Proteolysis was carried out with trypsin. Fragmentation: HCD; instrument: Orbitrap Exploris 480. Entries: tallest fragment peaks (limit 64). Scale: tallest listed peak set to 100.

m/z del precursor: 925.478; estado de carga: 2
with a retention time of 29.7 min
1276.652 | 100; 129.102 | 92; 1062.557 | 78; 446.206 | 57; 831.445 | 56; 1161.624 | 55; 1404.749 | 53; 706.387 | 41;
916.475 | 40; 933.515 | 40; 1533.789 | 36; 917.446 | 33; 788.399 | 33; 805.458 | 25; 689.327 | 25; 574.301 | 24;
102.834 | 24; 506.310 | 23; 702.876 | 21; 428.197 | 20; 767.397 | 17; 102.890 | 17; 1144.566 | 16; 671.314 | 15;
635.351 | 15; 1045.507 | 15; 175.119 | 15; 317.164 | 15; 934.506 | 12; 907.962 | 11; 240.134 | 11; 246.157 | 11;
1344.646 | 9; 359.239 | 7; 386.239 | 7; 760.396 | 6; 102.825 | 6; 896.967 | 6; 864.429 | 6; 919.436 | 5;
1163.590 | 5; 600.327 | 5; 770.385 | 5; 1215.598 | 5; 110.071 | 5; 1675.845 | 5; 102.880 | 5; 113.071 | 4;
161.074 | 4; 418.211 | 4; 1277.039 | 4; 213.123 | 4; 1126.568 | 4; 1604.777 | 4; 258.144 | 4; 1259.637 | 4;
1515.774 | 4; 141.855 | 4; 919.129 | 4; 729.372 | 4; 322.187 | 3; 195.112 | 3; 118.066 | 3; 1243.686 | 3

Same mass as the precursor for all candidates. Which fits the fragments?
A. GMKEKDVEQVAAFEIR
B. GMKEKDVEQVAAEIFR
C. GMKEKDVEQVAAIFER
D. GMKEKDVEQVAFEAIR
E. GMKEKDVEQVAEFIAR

E: GMKEKDVEQVAEFIAR. Totals of matched b and y ions: 24 for A, 25 for B, 24 for C, 25 for D and 28 for E.

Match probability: 99%
Marked peaks:
ion	m/z
a2	161.074
y1	175.119
internal-KE-H2O	240.134
y2	246.157
internal-KE	258.144
b3	317.164
y3	359.239
internal-KEK	386.239
a4	418.211
b4-H2O	428.197
b4	446.206
y4	506.310
b5	574.301
y5	635.351
b6-H2O	671.314
b6	689.327
y12 2+	702.876
y6	706.387
a7	760.396
y13 2+	767.397
b7-H2O	770.385
b7	788.399
y7	805.458
y14 2+	831.445
y15 2+	896.967
precursor-H2O 2+	916.475
b8	917.446
y8	933.515
b9	1045.507
y9	1062.557
b10	1144.566
y10	1161.624
b11	1215.598
y11-NH3	1259.637
y11	1276.652
b12	1344.646
y12	1404.749
y13-H2O	1515.774
y13	1533.789
b15	1675.845